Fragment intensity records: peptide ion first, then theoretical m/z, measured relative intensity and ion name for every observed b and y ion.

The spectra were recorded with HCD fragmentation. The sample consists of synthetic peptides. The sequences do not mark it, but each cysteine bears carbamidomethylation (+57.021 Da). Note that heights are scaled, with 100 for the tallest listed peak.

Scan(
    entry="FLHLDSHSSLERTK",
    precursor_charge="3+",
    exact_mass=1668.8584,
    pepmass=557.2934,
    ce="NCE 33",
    mz=np.array([147.113, 248.160, 261.160, 398.219, 404.262, 410.730, 425.714, 469.230, 479.259, 511.303, 512.746, 522.775, 533.304, 569.288, 580.289, 626.330, 633.809, 636.831, 646.388, 705.360, 713.362, 733.420, 761.902, 820.452, 850.421, 957.511, 1044.543, 1159.570, 1272.654]),
    relInt=np.array([11, 3, 9, 27, 6, 11, 11, 9, 11, 3, 2, 33, 11, 2, 23, 11, 2, 55, 16, 100, 8, 37, 10, 53, 3, 3, 6, 12, 3]),
    annotation=["y1", "y2", "b2", "b3", "y3", "y7^2", "b7^2", "b8^2", "y8^2", "b4", "b9^2", "y9^2", "y4", "b10^2", "y10^2", "b5", "b11^2", "y11^2", "y5", "y12^2", "b6", "y6", "y13^2", "y7", "b7", "y8", "y9", "y10", "y11"]
)

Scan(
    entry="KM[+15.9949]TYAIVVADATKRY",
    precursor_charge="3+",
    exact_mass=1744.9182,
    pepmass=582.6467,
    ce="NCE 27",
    mz=np.array([182.081, 276.138, 319.685, 338.182, 362.689, 377.198, 412.223, 412.717, 461.757, 462.251, 466.277, 497.276, 511.785, 540.249, 554.789, 567.325, 568.327, 590.308, 603.846, 611.286, 638.362, 685.377, 724.370, 735.901, 753.389, 809.419, 823.438, 824.426, 922.507, 923.495, 1022.563, 1108.571, 1135.647]),
    relInt=np.array([20, 4, 16, 5, 6, 11, 24, 43, 17, 43, 7, 5, 14, 3, 2, 21, 10, 3, 7, 29, 25, 9, 69, 31, 58, 38, 63, 100, 11, 50, 16, 4, 3]),
    annotation=["y1", "b2", "y5^2", "y2", "b6^2", "y6^2", "b7^2", "y7^2", "b8^2", "y8^2", "y3", "b9^2", "y9^2", "b4", "b10^2", "y4", "y10^2", "b11^2", "y11^2", "b5", "y5", "y12^2", "b6", "y13^2", "y6", "y14^2", "b7", "y7", "b8", "y8", "y9", "b10", "y10"]
)

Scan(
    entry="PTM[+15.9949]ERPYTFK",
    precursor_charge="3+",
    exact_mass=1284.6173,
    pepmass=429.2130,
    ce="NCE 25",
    mz=np.array([147.113, 199.108, 294.181, 316.147, 328.176, 346.143, 364.673, 395.229, 406.227, 446.205, 470.748, 475.186, 496.729, 544.266, 558.292, 570.263, 594.790, 631.287, 655.345, 891.403, 940.489, 992.451]),
    relInt=np.array([15, 8, 5, 5, 1, 1, 1, 2, 3, 5, 4, 1, 20, 29, 1, 6, 100, 1, 5, 1, 1, 3]),
    annotation=["y1", "b2", "y2", "b5^2", "y5^2", "b3", "b6^2", "y3", "y6^2", "b7^2", "y7^2", "b4", "b8^2", "y8^2", "y4", "b9^2", "y9^2", "b5", "y5", "b7", "y7", "b8"]
)

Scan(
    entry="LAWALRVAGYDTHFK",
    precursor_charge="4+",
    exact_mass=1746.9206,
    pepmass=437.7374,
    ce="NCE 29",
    mz=np.array([147.113, 185.128, 266.648, 294.181, 324.161, 431.240, 436.235, 459.914, 521.940, 532.288, 597.307, 647.315, 653.849, 689.367, 782.407, 867.400, 938.437]),
    relInt=np.array([24, 21, 5, 13, 2, 4, 2, 8, 3, 13, 7, 7, 22, 100, 7, 4, 2]),
    annotation=["y1", "b2", "y4^2", "y2", "y5^2", "y3", "y11^3", "y12^3", "y13^3", "y4", "y10^2", "y5", "y11^2", "y12^2", "y13^2", "y7", "y8"]
)

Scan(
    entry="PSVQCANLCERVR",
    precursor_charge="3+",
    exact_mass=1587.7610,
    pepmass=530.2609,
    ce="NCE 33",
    mz=np.array([175.119, 185.092, 215.648, 274.187, 284.160, 360.185, 412.219, 416.727, 430.288, 473.748, 509.267, 559.331, 572.250, 589.282, 653.311, 658.298, 702.845, 707.832, 719.362, 746.361, 757.330, 832.446, 946.489, 1017.526, 1177.557]),
    relInt=np.array([5, 13, 1, 1, 2, 1, 1, 1, 2, 2, 7, 1, 1, 25, 44, 1, 45, 1, 1, 100, 1, 1, 1, 1, 1]),
    annotation=["y1", "b2", "y3^2", "y2", "b3", "y5^2", "b4", "y6^2", "y3", "y7^2", "y8^2", "y4", "b5", "y9^2", "y10^2", "b11^2", "y11^2", "b12^2", "y5", "y12^2", "b7", "y6", "y7", "y8", "y9"]
)

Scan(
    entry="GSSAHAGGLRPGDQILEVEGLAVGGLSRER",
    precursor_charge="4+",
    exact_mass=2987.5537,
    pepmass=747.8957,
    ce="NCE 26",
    mz=np.array([145.061, 175.119, 232.093, 303.130, 431.209, 440.189, 447.731, 511.226, 557.820, 568.247, 582.281, 622.341, 625.269, 646.311, 671.875, 682.352, 699.043, 702.853, 706.031, 736.397, 751.077, 759.395, 774.422, 788.771, 792.939, 807.778, 823.916, 826.786, 849.481, 850.465, 873.450, 896.151, 913.510, 919.830, 937.971, 938.821, 948.841, 966.482, 1048.061, 1058.543]),
    relInt=np.array([2, 14, 3, 8, 3, 45, 18, 45, 11, 7, 38, 4, 2, 7, 14, 2, 5, 12, 3, 15, 5, 5, 6, 3, 12, 10, 6, 95, 3, 100, 4, 44, 16, 3, 3, 4, 6, 5, 7, 3]),
    annotation=["b2", "y1", "b3", "b4", "b14^3", "b5", "b10^2", "b6", "y11^2", "b7", "b13^2", "y12^2", "b8", "b14^2", "y13^2", "b21^3", "y20^3", "b15^2", "b22^3", "y14^2", "y21^3", "b16^2", "y7", "y22^3", "y15^2", "y23^3", "b17^2", "y24^3", "y16^2", "y25^3", "b18^2", "y26^3", "y17^2", "y27^3", "b19^2", "b29^3", "y28^3", "b20^2", "y20^2", "b22^2"]
)

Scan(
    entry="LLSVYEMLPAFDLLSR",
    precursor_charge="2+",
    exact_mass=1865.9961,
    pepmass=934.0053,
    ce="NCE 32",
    mz=np.array([175.119, 227.175, 262.151, 314.207, 375.235, 413.276, 459.756, 488.319, 576.339, 603.346, 750.414, 821.452, 836.422, 918.504, 1031.588, 1162.629, 1291.672, 1454.735, 1553.803, 1640.835]),
    relInt=np.array([7, 20, 4, 13, 2, 2, 1, 23, 1, 3, 3, 3, 2, 100, 24, 23, 18, 24, 3, 4]),
    annotation=["y1", "b2", "y2", "b3", "y3", "b4", "y8^2", "y4", "b5", "y5", "y6", "y7", "b7", "y8", "y9", "y10", "y11", "y12", "y13", "y14"]
)

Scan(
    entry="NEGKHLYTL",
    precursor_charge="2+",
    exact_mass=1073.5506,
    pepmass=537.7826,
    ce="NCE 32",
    mz=np.array([132.102, 233.150, 244.093, 283.638, 301.114, 340.180, 396.213, 416.240, 421.711, 429.209, 472.235, 480.761, 566.268, 646.356, 679.352, 774.451, 831.472, 842.416, 943.463, 960.515]),
    relInt=np.array([29, 100, 32, 2, 4, 7, 10, 6, 13, 5, 15, 7, 10, 14, 43, 4, 41, 37, 7, 6]),
    annotation=["y1", "y2", "b2", "b5^2", "b3", "b6^2", "y3", "y7^2", "b7^2", "b4", "b8^2", "y8^2", "b5", "y5", "b6", "y6", "y7", "b7", "b8", "y8"]
)

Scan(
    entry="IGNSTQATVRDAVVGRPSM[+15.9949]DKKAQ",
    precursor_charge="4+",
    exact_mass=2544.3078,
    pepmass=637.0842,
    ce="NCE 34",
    mz=np.array([147.076, 171.113, 218.114, 285.156, 346.208, 372.188, 474.303, 603.990, 616.824, 625.335, 649.014, 653.002, 666.359, 691.701, 701.877, 725.383, 734.043, 735.389, 736.366, 754.394, 792.408, 800.420, 811.415, 1076.552]),
    relInt=np.array([75, 35, 39, 13, 21, 6, 22, 9, 10, 11, 24, 11, 5, 30, 6, 33, 7, 9, 7, 41, 29, 14, 100, 7]),
    annotation=["y1", "b2", "y2", "b3", "y3", "b4", "y4", "b18^3", "y11^2", "y17^3", "y18^3", "b19^3", "y12^2", "y19^3", "y13^2", "y20^3", "b21^3", "b15^2", "y6", "y21^3", "y22^3", "b23^3", "y23^3", "y9"]
)

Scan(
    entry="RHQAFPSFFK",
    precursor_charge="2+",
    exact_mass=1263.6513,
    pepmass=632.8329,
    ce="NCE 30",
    mz=np.array([147.113, 294.181, 320.669, 369.196, 412.712, 441.250, 486.246, 486.253, 493.263, 528.282, 559.780, 625.334, 640.331, 772.403, 824.416, 971.485, 971.499, 1108.557, 1118.553]),
    relInt=np.array([77, 73, 6, 5, 28, 21, 21, 21, 22, 5, 7, 49, 86, 6, 43, 100, 100, 7, 52]),
    annotation=["y1", "y2", "b5^2", "b6^2", "b7^2", "y3", "b8^2", "y8^2", "b4", "y4", "b9^2", "y5", "b5", "y6", "b7", "b8", "y8", "y9", "b9"]
)

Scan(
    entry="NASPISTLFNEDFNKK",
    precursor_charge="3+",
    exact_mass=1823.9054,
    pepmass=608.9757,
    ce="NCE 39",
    mz=np.array([147.113, 186.087, 268.663, 273.119, 275.208, 326.177, 389.251, 447.719, 483.256, 521.254, 536.319, 577.796, 628.320, 651.346, 671.836, 728.378, 776.904, 780.389, 894.432, 1041.500, 1154.584, 1255.632, 1289.601, 1342.664, 1455.748]),
    relInt=np.array([22, 100, 2, 21, 18, 2, 25, 4, 3, 7, 37, 6, 2, 28, 8, 4, 3, 22, 36, 42, 16, 11, 3, 25, 5]),
    annotation=["y1", "b2", "y4^2", "b3", "y2", "y5^2", "y3", "y7^2", "b5", "y8^2", "y4", "y9^2", "y10^2", "y5", "y11^2", "y12^2", "y13^2", "y6", "y7", "y8", "y9", "y10", "b12", "y11", "y12"]
)

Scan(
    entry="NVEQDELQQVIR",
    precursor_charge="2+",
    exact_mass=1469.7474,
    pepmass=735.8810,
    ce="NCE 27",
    mz=np.array([175.119, 214.119, 288.203, 343.161, 378.740, 387.271, 471.220, 500.775, 515.330, 564.804, 586.247, 629.325, 643.389, 678.859, 715.289, 756.473, 828.373, 885.515, 956.432, 1000.542, 1084.491, 1128.601, 1183.559, 1257.643, 1296.643, 1356.712]),
    relInt=np.array([40, 100, 40, 42, 1, 27, 8, 1, 45, 6, 6, 9, 52, 2, 6, 36, 5, 27, 2, 55, 2, 52, 3, 79, 1, 1]),
    annotation=["y1", "b2", "y2", "b3", "y6^2", "y3", "b4", "y8^2", "y4", "y9^2", "b5", "y10^2", "y5", "y11^2", "b6", "y6", "b7", "y7", "b8", "y8", "b9", "y9", "b10", "y10", "b11", "y11"]
)

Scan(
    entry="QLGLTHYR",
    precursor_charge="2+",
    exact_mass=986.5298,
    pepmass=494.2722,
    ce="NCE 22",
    mz=np.array([175.119, 242.150, 288.648, 338.182, 373.701, 430.243, 475.241, 576.289, 746.394, 859.478]),
    relInt=np.array([17, 35, 5, 16, 10, 15, 24, 36, 100, 10]),
    annotation=["y1", "b2", "y4^2", "y2", "y6^2", "y7^2", "y3", "y4", "y6", "y7"]
)

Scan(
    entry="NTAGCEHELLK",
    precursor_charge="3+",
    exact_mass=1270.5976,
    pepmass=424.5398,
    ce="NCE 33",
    mz=np.array([147.113, 216.098, 260.197, 320.195, 384.716, 464.731, 493.242, 502.324, 528.761, 639.382, 768.425, 928.456, 985.477]),
    relInt=np.array([99, 21, 27, 6, 3, 24, 100, 22, 28, 24, 22, 5, 10]),
    annotation=["y1", "b2", "y2", "y5^2", "y6^2", "y7^2", "y8^2", "y4", "y9^2", "y5", "y6", "y7", "y8"]
)